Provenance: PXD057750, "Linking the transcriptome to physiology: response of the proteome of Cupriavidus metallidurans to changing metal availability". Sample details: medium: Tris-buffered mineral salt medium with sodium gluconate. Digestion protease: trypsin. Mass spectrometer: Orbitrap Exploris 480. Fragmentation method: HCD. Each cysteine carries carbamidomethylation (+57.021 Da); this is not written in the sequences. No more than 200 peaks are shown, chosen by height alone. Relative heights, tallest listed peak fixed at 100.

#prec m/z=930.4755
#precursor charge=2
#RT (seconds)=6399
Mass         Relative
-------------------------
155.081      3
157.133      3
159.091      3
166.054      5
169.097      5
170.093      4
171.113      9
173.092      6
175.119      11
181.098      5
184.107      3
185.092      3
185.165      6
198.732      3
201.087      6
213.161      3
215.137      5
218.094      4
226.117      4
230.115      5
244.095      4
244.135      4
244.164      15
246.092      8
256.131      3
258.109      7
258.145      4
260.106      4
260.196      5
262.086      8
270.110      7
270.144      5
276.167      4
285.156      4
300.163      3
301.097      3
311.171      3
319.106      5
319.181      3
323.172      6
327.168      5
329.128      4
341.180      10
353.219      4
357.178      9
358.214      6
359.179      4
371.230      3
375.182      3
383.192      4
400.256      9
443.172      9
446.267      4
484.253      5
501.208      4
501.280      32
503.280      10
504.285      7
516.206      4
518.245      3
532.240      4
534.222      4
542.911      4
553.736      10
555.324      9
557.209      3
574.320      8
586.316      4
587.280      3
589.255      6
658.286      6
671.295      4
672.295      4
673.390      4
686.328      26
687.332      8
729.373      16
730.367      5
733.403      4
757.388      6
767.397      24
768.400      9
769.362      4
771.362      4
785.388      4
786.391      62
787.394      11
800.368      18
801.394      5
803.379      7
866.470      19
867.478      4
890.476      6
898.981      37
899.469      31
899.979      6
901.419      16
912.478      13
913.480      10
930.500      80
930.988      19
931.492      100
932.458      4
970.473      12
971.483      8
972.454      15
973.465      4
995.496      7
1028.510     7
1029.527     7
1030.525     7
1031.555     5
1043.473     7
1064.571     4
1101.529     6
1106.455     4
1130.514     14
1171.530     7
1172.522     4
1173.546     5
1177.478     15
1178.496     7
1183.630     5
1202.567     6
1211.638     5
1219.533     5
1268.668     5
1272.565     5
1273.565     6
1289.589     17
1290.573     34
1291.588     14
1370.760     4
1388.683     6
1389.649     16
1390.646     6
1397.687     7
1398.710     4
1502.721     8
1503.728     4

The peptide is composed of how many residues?
18 residues.

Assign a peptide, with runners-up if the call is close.
IGISTVSTMAVNPACNPK (0.99)

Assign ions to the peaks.
244.164: y2
358.214: y3
518.245: y4
686.328: y6
800.368: y7
970.473: y9
1101.529: y10
1202.567: y11
1289.589: y12
1388.683: y13
171.113: b2
371.230: b4
890.476: b9
1502.721: b15
341.180: y3-NH3
501.208: y4-NH3
1272.565: y12-NH3
353.219: b4-H2O
687.332: y6+i
971.483: y9+i
1273.565: y12-NH3+i
1503.728: b15+i